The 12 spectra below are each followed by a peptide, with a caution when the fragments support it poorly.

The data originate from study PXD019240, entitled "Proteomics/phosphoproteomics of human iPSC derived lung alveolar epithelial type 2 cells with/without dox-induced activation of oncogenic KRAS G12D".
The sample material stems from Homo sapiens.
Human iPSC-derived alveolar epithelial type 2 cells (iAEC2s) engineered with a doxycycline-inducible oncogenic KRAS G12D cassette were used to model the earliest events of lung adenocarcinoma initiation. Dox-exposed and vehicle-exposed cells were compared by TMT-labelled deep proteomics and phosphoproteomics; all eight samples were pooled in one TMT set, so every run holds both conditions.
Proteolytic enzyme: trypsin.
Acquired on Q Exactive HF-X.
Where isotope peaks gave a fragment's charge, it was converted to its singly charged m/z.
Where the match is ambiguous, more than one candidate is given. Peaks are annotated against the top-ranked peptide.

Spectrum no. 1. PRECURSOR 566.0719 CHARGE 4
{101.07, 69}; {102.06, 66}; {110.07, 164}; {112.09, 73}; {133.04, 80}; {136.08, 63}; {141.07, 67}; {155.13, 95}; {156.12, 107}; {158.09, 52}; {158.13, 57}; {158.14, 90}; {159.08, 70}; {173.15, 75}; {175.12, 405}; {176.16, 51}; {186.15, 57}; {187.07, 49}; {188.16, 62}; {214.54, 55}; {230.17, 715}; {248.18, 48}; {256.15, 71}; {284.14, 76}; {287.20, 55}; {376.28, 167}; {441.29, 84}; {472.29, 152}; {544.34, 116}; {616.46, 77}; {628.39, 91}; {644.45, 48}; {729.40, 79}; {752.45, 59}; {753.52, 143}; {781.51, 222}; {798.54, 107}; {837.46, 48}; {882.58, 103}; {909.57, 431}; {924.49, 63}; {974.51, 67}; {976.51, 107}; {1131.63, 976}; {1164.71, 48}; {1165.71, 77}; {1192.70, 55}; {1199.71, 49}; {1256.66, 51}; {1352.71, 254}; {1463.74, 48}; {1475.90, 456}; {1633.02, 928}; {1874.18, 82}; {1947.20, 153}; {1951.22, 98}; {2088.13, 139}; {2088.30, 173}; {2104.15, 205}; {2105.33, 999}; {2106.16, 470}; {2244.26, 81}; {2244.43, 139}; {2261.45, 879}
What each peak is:
| m/z | ion |
|---|---|
| 175.12 | y1+ +R |
| 472.29 | y4+ +PLS |
| 628.39 | y5+ +R |
| 1352.71 | y11+ |
| 644.45 | b2+ +[TMT6plex]-GK[TMT6plex] |
| 781.51 | b3+ +H |
| 909.57 | b4+ +Q |
| 1192.70 | b6+ +PW |
| 158.09 | y1-NH3+ |
| 837.46 | y7-NH3+ |
| 924.49 | y8-NH3+ |
| 1463.74 | y12-NH3+ |
| 616.46 | a2+ |
| 753.52 | a3+ |
| 1164.71 | a6+ |
| 101.07 | Q immonium |
| 102.06 | E immonium |
| 110.07 | H immonium |
| 112.09 | R-NH3 immonium |
| 230.17 | cleaved tag |
Match: [TMT6plex]-GK[TMT6plex]HQPWQSPERPLSR
Estimated confidence: almost certain, 99%
Modified residues: a TMT 6/10/11-plex tag on the N-terminus and a TMT 6/10/11-plex tag on K2; Calculated mass: 2260.2595 Da; Matched intensity: 29%; Organism: Homo sapiens; Residues whose order the peaks leave open: G1-K2, P5-W6, Q7-E10, P12-S14

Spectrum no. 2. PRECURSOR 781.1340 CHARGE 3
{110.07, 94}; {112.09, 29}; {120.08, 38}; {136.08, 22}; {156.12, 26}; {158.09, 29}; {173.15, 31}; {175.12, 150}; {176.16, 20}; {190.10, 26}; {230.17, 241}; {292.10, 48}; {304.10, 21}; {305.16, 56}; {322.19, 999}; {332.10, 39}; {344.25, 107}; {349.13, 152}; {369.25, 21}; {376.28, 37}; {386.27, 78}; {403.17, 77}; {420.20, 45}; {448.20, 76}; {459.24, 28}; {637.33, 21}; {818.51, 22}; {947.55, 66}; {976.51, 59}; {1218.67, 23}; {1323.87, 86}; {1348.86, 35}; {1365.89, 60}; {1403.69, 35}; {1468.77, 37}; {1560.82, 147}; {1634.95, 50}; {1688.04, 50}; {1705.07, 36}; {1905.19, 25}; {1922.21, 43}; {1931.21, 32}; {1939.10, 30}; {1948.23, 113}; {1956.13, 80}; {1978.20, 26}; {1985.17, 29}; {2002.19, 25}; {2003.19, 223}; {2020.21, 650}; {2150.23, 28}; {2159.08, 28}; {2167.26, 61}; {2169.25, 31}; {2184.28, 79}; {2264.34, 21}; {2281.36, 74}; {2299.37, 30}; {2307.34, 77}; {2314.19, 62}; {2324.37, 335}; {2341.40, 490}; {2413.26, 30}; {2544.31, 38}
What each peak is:
| m/z | ion |
|---|---|
| 175.12 | y1+ +R |
| 322.19 | y2+ +F |
| 637.33 | y5+ +LSD |
| 976.51 | y8+ +PLE |
| 1956.13 | y16+ |
| 386.27 | b1+ +[TMT6plex]-R |
| 1365.89 | b9+ |
| 1705.07 | b12+ +PLE |
| 1905.19 | b14+ +LS |
| 2020.21 | b15+ +D |
| 158.09 | y1-NH3+ |
| 305.16 | y2-NH3+ |
| 1939.10 | y16-NH3+ |
| 1348.86 | b9-NH3+ |
| 1688.04 | b12-NH3+ |
| 2002.19 | b15-H2O+ |
| 2003.19 | b15-NH3+ |
| 2341.40 | p+ |
| 112.09 | R-NH3 immonium |
| 120.08 | F immonium |
| 230.17 | cleaved tag |
Match: [TMT6plex]-RPIK[TMT6plex]GAAGRPLELSDFR
Estimated confidence: highly likely, 90%
Modified residues: a TMT 6/10/11-plex tag on the N-terminus and a TMT 6/10/11-plex tag on K4; Calculated mass: 2340.3796 Da; Matched intensity: 58%; Organism: Homo sapiens; Residues whose order the peaks leave open: P2-R9, P10-E12, L13-S14

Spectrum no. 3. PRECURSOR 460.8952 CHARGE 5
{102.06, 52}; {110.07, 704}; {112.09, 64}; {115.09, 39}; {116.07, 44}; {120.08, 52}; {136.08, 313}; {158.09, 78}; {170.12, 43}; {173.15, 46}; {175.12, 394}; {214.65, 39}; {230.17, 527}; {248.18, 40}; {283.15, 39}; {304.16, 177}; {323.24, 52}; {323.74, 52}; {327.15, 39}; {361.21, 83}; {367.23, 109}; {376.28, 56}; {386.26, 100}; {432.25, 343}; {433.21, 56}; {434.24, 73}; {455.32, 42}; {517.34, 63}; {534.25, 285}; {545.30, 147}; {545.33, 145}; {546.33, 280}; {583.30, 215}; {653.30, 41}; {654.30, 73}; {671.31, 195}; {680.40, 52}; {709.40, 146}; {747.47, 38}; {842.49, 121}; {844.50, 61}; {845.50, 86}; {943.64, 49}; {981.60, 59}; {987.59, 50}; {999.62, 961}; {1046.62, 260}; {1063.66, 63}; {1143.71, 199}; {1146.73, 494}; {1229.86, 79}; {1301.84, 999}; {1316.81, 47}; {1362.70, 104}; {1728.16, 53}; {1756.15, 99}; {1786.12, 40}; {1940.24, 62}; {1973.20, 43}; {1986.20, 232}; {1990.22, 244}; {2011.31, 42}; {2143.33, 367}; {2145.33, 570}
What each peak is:
| m/z | ion |
|---|---|
| 175.12 | y1+ +R |
| 545.30 | y5+ |
| 999.62 | y7+ +PK[TMT6plex] |
| 1301.84 | b5+ |
| 1756.15 | b7+ +PK[TMT6plex] |
| 1940.24 | b9+ +PS |
| 158.09 | y1-NH3+ |
| 981.60 | y7-H2O+ |
| 1728.16 | a7+ |
| 943.64 | internal LK[TMT6plex]K[TMT6plex]D |
| 102.06 | E immonium |
| 112.09 | R-NH3 immonium |
| 230.17 | cleaved tag |
Match: [TMT6plex]-ELK[TMT6plex]K[TMT6plex]DPK[TMT6plex]PSVSR
Estimated confidence: highly likely, 90%
Modified residues: a TMT 6/10/11-plex tag on the N-terminus, a TMT 6/10/11-plex tag on K3, a TMT 6/10/11-plex tag on K4 and a TMT 6/10/11-plex tag on K7; Calculated mass: 2299.4399 Da; Matched intensity: 33%; Organism: Homo sapiens; Residues whose order the peaks leave open: E1-D5, P6-K7, P8-S9, V10-S11

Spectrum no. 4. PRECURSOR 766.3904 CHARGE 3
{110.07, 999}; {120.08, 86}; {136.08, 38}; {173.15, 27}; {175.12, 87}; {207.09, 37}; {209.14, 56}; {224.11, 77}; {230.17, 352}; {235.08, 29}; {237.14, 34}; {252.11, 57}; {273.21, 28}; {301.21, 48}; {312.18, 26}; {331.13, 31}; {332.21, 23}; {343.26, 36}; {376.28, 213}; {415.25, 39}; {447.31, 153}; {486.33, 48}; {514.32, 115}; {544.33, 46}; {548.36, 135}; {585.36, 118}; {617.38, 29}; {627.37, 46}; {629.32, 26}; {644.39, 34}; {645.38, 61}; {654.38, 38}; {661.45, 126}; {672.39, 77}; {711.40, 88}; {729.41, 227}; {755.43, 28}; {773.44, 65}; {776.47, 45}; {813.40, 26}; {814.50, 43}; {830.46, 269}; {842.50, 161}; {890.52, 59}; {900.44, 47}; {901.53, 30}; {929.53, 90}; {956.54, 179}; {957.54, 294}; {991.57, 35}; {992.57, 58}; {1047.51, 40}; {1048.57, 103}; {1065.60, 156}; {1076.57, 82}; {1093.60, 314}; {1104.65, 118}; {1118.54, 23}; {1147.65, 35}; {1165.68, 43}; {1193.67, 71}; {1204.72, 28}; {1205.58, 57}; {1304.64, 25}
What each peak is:
| m/z | ion |
|---|---|
| 175.12 | y1+ +R |
| 312.18 | y2+ +H |
| 629.32 | y5+ +MSV |
| 343.26 | b1+ +[TMT6plex]-L |
| 544.33 | b3+ +SN |
| 645.38 | b4+ +T |
| 773.44 | b5+ +Q |
| 830.46 | b6+ +G |
| 929.53 | b7+ +V |
| 813.40 | y7-CH4SO+ |
| 900.44 | y8-CH4SO+ |
| 1047.51 | y9-CH4SO+ |
| 1118.54 | y10-CH4SO+ |
| 1205.58 | y11-CH4SO+ |
| 1304.64 | y12-CH4SO+ |
| 627.37 | b4-H2O+ |
| 755.43 | b5-H2O+ |
| 617.38 | a4+ |
| 901.53 | a7+ |
| 110.07 | H immonium |
| 120.08 | F immonium |
| 230.17 | cleaved tag |
Match: [TMT6plex]-LSNTQGVVSAFSTM[Oxidation]MSVHR
Estimated confidence: highly likely, 95%
Modified residues: a TMT 6/10/11-plex tag on the N-terminus and oxidation on M14; Calculated mass: 2296.1507 Da; Matched intensity: 40%; Organism: Homo sapiens; Residues whose order the peaks leave open: S2-N3, V8-M14, M15-V17

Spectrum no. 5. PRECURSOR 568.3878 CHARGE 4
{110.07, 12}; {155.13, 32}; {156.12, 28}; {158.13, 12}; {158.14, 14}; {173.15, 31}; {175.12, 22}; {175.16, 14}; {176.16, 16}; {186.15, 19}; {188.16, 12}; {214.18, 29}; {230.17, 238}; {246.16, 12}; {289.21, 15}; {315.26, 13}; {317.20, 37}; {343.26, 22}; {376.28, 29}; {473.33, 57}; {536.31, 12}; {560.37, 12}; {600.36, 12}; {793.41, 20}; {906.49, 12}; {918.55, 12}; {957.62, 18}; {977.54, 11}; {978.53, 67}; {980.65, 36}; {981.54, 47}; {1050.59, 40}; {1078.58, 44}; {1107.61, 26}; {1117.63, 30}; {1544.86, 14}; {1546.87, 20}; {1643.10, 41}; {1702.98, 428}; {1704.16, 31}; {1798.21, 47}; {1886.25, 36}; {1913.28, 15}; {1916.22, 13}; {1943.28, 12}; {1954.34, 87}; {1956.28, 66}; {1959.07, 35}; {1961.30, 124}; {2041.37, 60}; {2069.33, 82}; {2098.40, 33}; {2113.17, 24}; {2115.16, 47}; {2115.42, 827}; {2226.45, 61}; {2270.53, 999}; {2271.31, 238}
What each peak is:
| m/z | ion |
|---|---|
| 376.28 | y1+ +K[TMT6plex] |
| 473.33 | y2+ +P |
| 1954.34 | y10+ |
| 317.20 | b1+ +[TMT6plex]-S |
| 1798.21 | b9+ |
| 289.21 | a1+ |
| 2270.53 | p+ |
| 230.17 | cleaved tag |
Match: [TMT6plex]-SPAK[TMT6plex]AK[TMT6plex]AVK[TMT6plex]PK[TMT6plex]
Estimated confidence: highly likely, 90%
Modified residues: a TMT 6/10/11-plex tag on the N-terminus, a TMT 6/10/11-plex tag on K4, a TMT 6/10/11-plex tag on K6, a TMT 6/10/11-plex tag on K9 and a TMT 6/10/11-plex tag on K11; Calculated mass: 2269.5224 Da; Matched intensity: 34%; Residues whose order the peaks leave open: P2-K9

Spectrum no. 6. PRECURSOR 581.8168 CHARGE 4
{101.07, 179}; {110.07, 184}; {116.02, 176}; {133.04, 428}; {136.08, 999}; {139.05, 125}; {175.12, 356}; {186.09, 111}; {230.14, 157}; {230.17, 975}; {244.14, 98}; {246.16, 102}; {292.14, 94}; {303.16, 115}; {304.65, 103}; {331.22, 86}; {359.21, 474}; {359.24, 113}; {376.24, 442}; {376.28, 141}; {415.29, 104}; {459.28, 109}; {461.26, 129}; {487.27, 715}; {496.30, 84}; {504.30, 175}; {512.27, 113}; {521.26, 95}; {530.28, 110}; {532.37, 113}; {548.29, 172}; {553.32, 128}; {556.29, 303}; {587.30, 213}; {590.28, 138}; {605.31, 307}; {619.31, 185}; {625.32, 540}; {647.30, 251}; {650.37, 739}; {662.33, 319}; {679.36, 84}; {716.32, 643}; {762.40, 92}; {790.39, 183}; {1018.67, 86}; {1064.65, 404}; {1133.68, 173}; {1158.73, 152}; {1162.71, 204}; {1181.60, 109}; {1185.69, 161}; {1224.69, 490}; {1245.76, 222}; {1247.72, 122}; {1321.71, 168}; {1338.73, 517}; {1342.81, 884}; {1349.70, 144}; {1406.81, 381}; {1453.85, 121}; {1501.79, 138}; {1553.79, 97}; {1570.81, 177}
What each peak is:
| m/z | ion |
|---|---|
| 376.28 | y1+ +K[TMT6plex] |
| 532.37 | y3+ +GV |
| 1018.67 | y5+ +K[TMT6plex]E |
| 1406.81 | y9+ |
| 461.26 | b3+ +[TMT6plex]-SGS |
| 548.29 | b4+ +S |
| 605.31 | b5+ +G |
| 662.33 | b6+ +G |
| 790.39 | b7+ +Q |
| 1158.73 | y7-CH4SO+ |
| 1245.76 | y8-CH4SO+ |
| 1342.81 | y9-CH4SO+ |
| 530.28 | b4-H2O+ |
| 587.30 | b5-H2O+ |
| 762.40 | a7+ |
| 101.07 | Q immonium |
| 230.17 | cleaved tag |
Match: [TMT6plex]-SGSSGGQQPSGM[Oxidation]K[TMT6plex]EGVK[TMT6plex]
Estimated confidence: highly likely, 90%
Modified residues: a TMT 6/10/11-plex tag on the N-terminus, oxidation on M12, a TMT 6/10/11-plex tag on K13 and a TMT 6/10/11-plex tag on K17; Calculated mass: 2323.2410 Da; Matched intensity: 29%; Organism: Homo sapiens; Residues whose order the peaks leave open: S1-S3, P9-M12, K13-E14, G15-V16

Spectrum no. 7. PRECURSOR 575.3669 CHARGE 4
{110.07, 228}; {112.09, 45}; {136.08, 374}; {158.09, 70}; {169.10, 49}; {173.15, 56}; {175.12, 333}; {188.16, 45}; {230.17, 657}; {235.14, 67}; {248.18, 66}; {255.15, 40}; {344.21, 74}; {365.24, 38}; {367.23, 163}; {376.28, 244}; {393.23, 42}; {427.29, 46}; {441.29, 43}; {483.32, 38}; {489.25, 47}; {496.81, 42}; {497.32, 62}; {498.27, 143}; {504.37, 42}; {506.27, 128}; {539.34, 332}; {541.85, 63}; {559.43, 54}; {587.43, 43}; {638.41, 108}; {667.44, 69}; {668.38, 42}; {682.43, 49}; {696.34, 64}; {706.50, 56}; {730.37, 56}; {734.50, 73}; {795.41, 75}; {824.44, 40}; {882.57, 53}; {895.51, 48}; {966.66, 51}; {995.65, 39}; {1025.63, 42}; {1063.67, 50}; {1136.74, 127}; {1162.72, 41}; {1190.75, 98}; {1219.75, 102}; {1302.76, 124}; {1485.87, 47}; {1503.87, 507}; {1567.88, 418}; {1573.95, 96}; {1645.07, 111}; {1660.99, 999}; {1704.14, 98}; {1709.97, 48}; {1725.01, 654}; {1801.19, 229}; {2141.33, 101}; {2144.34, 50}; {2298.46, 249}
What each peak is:
| m/z | ion |
|---|---|
| 175.12 | y1+ +R |
| 682.43 | y6+ |
| 1136.74 | y8+ +PK[TMT6plex] |
| 1704.14 | y11+ +PLK[TMT6plex] |
| 1801.19 | y12+ +P |
| 367.23 | b1+ +[TMT6plex]-H |
| 498.27 | b2+ +M |
| 1162.72 | b6+ |
| 158.09 | y1-NH3+ |
| 255.15 | y2-NH3+ |
| 2298.46 | p+ |
| 110.07 | H immonium |
| 112.09 | R-NH3 immonium |
| 230.17 | cleaved tag |
Match: [TMT6plex]-HMPPLK[TMT6plex]PK[TMT6plex]PLVTPR
Estimated confidence: highly likely, 90%
Modified residues: a TMT 6/10/11-plex tag on the N-terminus, a TMT 6/10/11-plex tag on K6 and a TMT 6/10/11-plex tag on K8; Calculated mass: 2297.4378 Da; Matched intensity: 28%; Organism: Homo sapiens; Residues whose order the peaks leave open: P4-K6, P7-K8, P9-P13

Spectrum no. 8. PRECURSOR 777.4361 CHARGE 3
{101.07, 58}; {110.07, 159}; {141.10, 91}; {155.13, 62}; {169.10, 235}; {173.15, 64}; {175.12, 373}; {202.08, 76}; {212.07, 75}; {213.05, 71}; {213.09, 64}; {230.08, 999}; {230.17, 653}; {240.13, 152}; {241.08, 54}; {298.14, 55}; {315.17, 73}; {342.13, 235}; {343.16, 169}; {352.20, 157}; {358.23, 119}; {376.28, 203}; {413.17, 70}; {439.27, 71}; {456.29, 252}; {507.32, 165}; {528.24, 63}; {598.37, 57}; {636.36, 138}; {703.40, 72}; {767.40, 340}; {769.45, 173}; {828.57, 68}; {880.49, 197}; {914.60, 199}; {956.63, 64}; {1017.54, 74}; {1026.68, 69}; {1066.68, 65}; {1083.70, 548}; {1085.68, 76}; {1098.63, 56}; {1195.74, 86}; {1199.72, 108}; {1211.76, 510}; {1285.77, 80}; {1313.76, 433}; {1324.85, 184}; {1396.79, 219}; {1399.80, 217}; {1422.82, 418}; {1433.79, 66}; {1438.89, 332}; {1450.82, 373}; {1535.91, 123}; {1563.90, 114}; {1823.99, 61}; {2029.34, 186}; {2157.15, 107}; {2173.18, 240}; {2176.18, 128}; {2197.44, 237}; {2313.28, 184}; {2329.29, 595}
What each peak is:
| m/z | ion |
|---|---|
| 376.28 | y1+ +K[TMT6plex] |
| 507.32 | y2+ +M |
| 636.36 | y3+ +E |
| 767.40 | y4+ +M |
| 880.49 | y5+ +L |
| 1017.54 | y6+ +H |
| 358.23 | b1+ +[TMT6plex]-Q |
| 828.57 | b3+ +LK[TMT6plex] |
| 956.63 | b4+ +Q |
| 1085.68 | b5+ +E |
| 1199.72 | b6+ +N |
| 1313.76 | b7+ +N |
| 1450.82 | b8+ +H |
| 1563.90 | b9+ +L |
| 1823.99 | b11+ +ME |
| 1433.79 | b8-NH3+ |
| 1285.77 | a7+ |
| 1422.82 | a8+ |
| 1535.91 | a9+ |
| 101.07 | Q immonium |
| 110.07 | H immonium |
| 230.17 | cleaved tag |
Match: [TMT6plex]-QLK[TMT6plex]QENNHLMEMK[TMT6plex]
Estimated confidence: almost certain, 99%
Modified residues: a TMT 6/10/11-plex tag on the N-terminus, a TMT 6/10/11-plex tag on K3 and a TMT 6/10/11-plex tag on K13; Calculated mass: 2329.2855 Da; Matched intensity: 34%; Organism: Homo sapiens; Residues whose order the peaks leave open: L2-K3

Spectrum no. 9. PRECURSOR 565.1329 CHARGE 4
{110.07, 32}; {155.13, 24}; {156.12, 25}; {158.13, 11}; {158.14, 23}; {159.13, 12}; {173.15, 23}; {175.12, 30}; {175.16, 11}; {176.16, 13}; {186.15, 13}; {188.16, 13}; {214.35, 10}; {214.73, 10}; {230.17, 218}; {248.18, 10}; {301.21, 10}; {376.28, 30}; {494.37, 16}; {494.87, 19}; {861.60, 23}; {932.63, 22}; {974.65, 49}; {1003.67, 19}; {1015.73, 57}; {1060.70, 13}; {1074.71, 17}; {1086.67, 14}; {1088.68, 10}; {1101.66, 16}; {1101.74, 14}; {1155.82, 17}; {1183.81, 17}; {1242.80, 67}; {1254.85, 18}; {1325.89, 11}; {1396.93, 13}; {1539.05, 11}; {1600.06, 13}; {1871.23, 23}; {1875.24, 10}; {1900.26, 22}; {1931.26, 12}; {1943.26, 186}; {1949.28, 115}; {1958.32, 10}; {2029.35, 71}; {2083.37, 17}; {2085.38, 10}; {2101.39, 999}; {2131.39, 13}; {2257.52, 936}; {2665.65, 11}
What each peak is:
| m/z | ion |
|---|---|
| 376.28 | y1+ +K[TMT6plex] |
| 861.60 | y4+ +GAK[TMT6plex] |
| 932.63 | y5+ +A |
| 1003.67 | y6+ +A |
| 1074.71 | y7+ +A |
| 1242.80 | y9+ +PA |
| 1600.06 | y10+ +K[TMT6plex] |
| 301.21 | b1+ +[TMT6plex]-A |
| 1015.73 | b3+ +K[TMT6plex]K[TMT6plex] |
| 1183.81 | b5+ +PA |
| 1254.85 | b6+ +A |
| 1325.89 | b7+ +A |
| 1396.93 | b8+ +A |
| 1155.82 | a5+ |
| 2257.52 | p+ |
| 230.17 | cleaved tag |
Match: [TMT6plex]-AK[TMT6plex]K[TMT6plex]PAAAAGAK[TMT6plex]K[TMT6plex]
Estimated confidence: highly likely, 90%
Modified residues: a TMT 6/10/11-plex tag on the N-terminus, a TMT 6/10/11-plex tag on K2, a TMT 6/10/11-plex tag on K3, a TMT 6/10/11-plex tag on K11 and a TMT 6/10/11-plex tag on K12; Calculated mass: 2256.5020 Da; Matched intensity: 44%; Organism: Homo sapiens; Residues whose order the peaks leave open: P4-A5, G9-K11

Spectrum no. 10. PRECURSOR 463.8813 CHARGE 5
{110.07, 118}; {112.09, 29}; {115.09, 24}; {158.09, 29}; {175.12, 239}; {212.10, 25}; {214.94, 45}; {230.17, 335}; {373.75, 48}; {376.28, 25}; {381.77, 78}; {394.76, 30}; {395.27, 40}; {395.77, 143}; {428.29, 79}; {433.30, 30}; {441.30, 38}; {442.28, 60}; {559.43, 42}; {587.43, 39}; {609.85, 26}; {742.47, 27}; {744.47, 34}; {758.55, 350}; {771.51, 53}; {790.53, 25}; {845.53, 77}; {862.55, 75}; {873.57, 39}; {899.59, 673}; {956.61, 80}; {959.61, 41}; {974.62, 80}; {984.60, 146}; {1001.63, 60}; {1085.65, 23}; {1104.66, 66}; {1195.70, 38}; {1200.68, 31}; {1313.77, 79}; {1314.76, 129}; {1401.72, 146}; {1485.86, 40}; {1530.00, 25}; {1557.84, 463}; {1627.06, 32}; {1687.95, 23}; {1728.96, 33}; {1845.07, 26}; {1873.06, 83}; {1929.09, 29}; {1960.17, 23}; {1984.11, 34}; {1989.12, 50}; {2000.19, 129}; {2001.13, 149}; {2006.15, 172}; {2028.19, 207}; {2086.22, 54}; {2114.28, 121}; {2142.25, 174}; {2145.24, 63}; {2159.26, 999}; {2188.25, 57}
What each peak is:
| m/z | ion |
|---|---|
| 175.12 | y1+ +R |
| 758.55 | y4+ +IK[TMT6plex]I |
| 873.57 | y5+ +D |
| 974.62 | y6+ +T |
| 1314.76 | y9+ +PNE |
| 1728.96 | y13+ |
| 587.43 | b1+ +[TMT6plex]-K[TMT6plex] |
| 394.76 | b3++ +SN |
| 845.53 | b4+ +G |
| 1001.63 | b5+ +R |
| 1557.84 | b10+ |
| 2028.19 | b12+ +IK[TMT6plex] |
| 158.09 | y1-NH3+ |
| 428.29 | y5-H2O++ |
| 956.61 | y6-H2O+ |
| 1085.65 | y7-H2O+ |
| 1200.68 | y8-NH3+ |
| 984.60 | b5-NH3+ |
| 1195.70 | b7-NH3+ |
| 559.43 | a1+ |
| 2000.19 | a12+ |
| 112.09 | R-NH3 immonium |
| 230.17 | cleaved tag |
Match: [TMT6plex]-K[TMT6plex]SNGRPNETDIK[TMT6plex]IR
Estimated confidence: almost certain, 99%
Modified residues: a TMT 6/10/11-plex tag on the N-terminus, a TMT 6/10/11-plex tag on K1 and a TMT 6/10/11-plex tag on K12; Calculated mass: 2314.3690 Da; Matched intensity: 40%; Organism: Homo sapiens; Residues whose order the peaks leave open: S2-N3, P6-E8, I11-K12

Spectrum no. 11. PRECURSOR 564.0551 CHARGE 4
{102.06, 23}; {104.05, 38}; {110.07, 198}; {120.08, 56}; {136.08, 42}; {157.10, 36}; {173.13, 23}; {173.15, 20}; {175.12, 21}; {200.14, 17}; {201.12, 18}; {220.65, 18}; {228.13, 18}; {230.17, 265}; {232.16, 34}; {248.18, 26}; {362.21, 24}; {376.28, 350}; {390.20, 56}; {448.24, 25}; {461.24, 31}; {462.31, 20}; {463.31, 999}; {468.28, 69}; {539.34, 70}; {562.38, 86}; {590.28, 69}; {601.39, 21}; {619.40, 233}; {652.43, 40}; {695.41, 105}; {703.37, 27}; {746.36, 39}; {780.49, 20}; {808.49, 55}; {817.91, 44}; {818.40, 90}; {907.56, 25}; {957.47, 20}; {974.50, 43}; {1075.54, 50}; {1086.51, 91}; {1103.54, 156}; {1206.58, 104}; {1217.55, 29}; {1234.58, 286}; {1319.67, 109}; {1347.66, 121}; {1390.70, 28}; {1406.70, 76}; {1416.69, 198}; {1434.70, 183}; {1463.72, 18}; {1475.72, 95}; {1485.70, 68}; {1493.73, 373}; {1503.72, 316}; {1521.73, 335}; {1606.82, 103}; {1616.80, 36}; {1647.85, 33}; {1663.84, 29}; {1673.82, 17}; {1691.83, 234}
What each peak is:
| m/z | ion |
|---|---|
| 376.28 | y1+ +K[TMT6plex] |
| 463.31 | y2+ +S |
| 232.16 | y2++ |
| 562.38 | y3+ +V |
| 619.40 | y4+ +G |
| 390.20 | b1+ +[TMT6plex]-C[Carbamidomethyl] |
| 461.24 | b2+ +A |
| 590.28 | b3+ +E |
| 703.37 | b4+ +I |
| 818.40 | b5+ +D |
| 974.50 | b6+ +R |
| 1103.54 | b7+ +E |
| 1234.58 | b8+ +M |
| 1347.66 | b9+ +I |
| 1434.70 | b10+ +S |
| 1521.73 | b11+ +S |
| 817.91 | b12++ +L |
| 1691.83 | b13+ +G |
| 601.39 | y4-H2O+ |
| 957.47 | b6-NH3+ |
| 1086.51 | b7-NH3+ |
| 1217.55 | b8-NH3+ |
| 1416.69 | b10-H2O+ |
| 1503.72 | b11-H2O+ |
| 1616.80 | b12-H2O+ |
| 1673.82 | b13-H2O+ |
| 362.21 | a1+ |
| 1075.54 | a7+ |
| 1206.58 | a8+ |
| 1319.67 | a9+ |
| 1406.70 | a10+ |
| 1493.73 | a11+ |
| 1663.84 | a13+ |
| 157.10 | internal GV |
| 173.13 | internal IS-CO |
| 201.12 | internal IS |
| 102.06 | E immonium |
| 104.05 | M immonium |
| 230.17 | cleaved tag |
Match: [TMT6plex]-C[Carbamidomethyl]AEIDREMISSLGVSK[TMT6plex]
Estimated confidence: almost certain, 99%
Modified residues: a TMT 6/10/11-plex tag on the N-terminus, carbamidomethylation on C1 and a TMT 6/10/11-plex tag on K16; Calculated mass: 2252.1910 Da; Matched intensity: 81%; Organism: Homo sapiens; Residues whose order the peaks leave open: none

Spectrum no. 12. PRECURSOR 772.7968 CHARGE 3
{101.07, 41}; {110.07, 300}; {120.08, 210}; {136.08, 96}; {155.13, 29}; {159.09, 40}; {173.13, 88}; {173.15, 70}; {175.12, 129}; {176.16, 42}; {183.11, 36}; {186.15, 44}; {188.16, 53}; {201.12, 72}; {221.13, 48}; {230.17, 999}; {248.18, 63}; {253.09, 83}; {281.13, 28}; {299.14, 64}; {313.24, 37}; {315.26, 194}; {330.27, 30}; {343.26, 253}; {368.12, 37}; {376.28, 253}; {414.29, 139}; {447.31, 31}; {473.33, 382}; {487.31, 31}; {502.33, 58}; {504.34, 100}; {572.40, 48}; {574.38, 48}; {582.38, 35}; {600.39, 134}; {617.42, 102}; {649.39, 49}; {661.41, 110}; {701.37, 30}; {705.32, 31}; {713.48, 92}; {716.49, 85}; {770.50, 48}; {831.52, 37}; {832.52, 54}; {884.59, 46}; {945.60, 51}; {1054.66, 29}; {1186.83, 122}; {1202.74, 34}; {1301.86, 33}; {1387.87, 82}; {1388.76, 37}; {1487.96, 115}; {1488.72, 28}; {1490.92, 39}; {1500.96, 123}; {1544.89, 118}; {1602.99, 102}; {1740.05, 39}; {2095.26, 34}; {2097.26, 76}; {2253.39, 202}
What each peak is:
| m/z | ion |
|---|---|
| 376.28 | y1+ +K[TMT6plex] |
| 447.31 | y2+ +A |
| 649.39 | y4+ +MA |
| 343.26 | b1+ +[TMT6plex]-L |
| 1490.92 | b10-CH4SO+ |
| 315.26 | a1+ |
| 110.07 | H immonium |
| 230.17 | cleaved tag |
Match: [TMT6plex]-LM[Oxidation]GLEALK[TMT6plex]SHIMAAK[TMT6plex]
Estimated confidence: more likely than not, 70%
Other contenders: [TMT6plex]-LK[TMT6plex]ELDSQLQDAIQK[TMT6plex] (less likely, 5%)
More than one sequence is compatible with the scan.